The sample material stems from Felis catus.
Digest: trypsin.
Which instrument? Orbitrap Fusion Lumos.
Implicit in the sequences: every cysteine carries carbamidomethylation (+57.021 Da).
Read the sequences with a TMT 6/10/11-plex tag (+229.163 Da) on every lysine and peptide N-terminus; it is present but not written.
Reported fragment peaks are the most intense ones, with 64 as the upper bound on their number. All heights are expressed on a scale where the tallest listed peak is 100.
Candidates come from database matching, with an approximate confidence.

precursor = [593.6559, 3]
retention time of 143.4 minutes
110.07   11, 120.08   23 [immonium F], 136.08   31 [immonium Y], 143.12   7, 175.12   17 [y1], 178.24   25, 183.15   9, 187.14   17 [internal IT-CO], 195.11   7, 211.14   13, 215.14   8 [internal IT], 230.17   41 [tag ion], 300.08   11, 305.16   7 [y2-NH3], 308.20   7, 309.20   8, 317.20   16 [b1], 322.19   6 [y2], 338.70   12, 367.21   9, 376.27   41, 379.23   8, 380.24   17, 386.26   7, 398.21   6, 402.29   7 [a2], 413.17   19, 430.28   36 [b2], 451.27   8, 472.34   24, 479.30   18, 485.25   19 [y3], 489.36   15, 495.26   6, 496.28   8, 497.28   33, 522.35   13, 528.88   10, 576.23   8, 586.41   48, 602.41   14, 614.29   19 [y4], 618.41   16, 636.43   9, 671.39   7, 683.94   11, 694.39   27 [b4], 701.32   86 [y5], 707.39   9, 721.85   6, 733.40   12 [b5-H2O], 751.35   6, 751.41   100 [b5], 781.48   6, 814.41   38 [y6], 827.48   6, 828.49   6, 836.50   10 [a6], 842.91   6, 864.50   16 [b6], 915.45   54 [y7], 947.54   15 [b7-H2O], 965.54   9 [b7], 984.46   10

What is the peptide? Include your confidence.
{"SIYTGITLSEYFR": "99%"}